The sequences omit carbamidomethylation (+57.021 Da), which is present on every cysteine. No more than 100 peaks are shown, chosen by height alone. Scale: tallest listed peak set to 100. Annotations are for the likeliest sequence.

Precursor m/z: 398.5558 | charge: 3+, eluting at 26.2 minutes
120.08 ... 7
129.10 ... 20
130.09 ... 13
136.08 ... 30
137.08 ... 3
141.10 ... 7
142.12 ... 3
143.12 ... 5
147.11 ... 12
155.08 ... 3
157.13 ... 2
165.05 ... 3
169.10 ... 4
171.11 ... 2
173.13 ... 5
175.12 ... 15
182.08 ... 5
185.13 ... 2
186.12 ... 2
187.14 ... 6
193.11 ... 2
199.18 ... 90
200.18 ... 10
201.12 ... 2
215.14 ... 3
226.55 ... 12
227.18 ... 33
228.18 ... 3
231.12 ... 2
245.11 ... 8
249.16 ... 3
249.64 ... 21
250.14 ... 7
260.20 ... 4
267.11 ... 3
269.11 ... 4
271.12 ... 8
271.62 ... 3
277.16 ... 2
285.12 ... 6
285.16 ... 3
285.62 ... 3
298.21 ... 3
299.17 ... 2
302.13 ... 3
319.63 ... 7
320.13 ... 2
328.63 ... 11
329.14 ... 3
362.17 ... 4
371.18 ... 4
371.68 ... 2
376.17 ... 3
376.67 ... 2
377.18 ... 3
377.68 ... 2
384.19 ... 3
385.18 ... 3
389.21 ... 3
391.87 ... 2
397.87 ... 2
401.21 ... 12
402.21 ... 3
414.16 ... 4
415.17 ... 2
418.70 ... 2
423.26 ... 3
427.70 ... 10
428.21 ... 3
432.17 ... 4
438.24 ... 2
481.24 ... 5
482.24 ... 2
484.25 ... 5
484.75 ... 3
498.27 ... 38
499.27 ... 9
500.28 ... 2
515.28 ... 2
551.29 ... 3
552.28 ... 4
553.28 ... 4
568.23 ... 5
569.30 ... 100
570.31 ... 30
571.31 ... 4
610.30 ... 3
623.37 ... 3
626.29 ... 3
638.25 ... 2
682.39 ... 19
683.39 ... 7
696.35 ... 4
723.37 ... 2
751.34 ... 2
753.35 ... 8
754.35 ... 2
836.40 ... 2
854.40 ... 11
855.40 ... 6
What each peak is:
y2	245.11
y3	302.13
y5	568.23
y7	753.35
y7++	377.18
y8	854.40
y8++	427.70
y9++	484.25
b2	227.18
y8-H2O++	418.70
a2	199.18
a2 M+1	200.18
b2 M+1	228.18
y7++ M+1	377.68
y8++ M+1	428.21
y9++ M+1	484.75
y7 M+1	754.35
y8 M+1	855.40
Best candidate: LILTGKHEGPE
Confidence: near certain, 99%
Modifications: none | Molecular formula: C53H88N14O17 | Theoretical neutral mass: 1192.6452 Da | Precursor error: +0.3 ppm | Matched intensity: 27% | Bonds covered: 6 of 10 | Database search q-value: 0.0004 | Organism: Fervidobacterium changbaicum | Specificity: one end was not made by the enzyme

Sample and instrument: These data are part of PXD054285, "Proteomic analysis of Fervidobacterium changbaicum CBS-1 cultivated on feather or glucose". Species: Fervidobacterium changbaicum. Sample details: strain: CBS-1; genome: CP026721. The protease here was trypsin. Instrument of acquisition: Orbitrap Exploris 480.